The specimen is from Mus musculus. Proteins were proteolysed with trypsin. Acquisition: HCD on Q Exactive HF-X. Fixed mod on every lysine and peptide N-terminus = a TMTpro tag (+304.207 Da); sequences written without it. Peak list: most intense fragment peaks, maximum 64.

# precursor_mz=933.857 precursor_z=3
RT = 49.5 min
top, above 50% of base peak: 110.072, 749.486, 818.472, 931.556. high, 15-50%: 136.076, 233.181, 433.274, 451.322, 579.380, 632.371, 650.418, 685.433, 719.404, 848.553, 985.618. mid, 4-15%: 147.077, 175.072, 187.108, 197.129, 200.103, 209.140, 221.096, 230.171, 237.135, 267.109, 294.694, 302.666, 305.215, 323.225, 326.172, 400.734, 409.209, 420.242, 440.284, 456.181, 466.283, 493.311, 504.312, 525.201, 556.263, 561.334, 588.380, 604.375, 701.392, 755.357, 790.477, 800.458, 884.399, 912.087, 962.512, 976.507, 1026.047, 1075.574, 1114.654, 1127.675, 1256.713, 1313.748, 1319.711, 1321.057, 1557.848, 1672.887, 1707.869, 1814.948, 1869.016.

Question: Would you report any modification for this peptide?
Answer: Negative.

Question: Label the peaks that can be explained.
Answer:
- b7, 931.556
- Imm-H, 110.072
- y4, 749.486
- b6, 818.472
- y3, 650.418
- y1, 451.322
- b1, 433.274
- y5, 848.553
- b4, 632.371
- b5, 719.404
- y2, 579.380
- y6, 985.618
- int(PVE), 326.172
- b16^2, 976.507
- y14, 1869.016
- b2, 504.312
- b6-18, 800.458
- cleaved tag, 305.215
- b9, 1127.675
- int(AQ), 200.103
- int(HV), 237.135
- int(HV-28), 209.140
- y7, 1114.654
- int(PV), 197.129
- b13, 1557.848
- y6^2, 493.311
- b15, 1814.948
- b18^2, 1075.574
- b5-18, 701.392
- int(EH), 267.109
- y12, 1672.887
- a6, 790.477
- b3, 561.334
- int(SV), 187.108
- y9, 1313.748
- b17^2, 1026.047
- b10, 1256.713
- int(PVETE), 556.263
- a4, 604.375

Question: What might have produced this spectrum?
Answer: QAGASVLPVETEAQEHVVAQK (confident)

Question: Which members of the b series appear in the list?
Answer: b1, b2, b3, b4, b5, b6, b7, b9, b10, b13, b15, b16, b17 and b18.

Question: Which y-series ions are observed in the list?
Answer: y1, y2, y3, y4, y5, y6, y7, y9, y12 and y14.

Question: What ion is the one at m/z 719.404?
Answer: Ion b5 is the peak at m/z 719.404: the first 5 residues (QAGAS), charge 1+.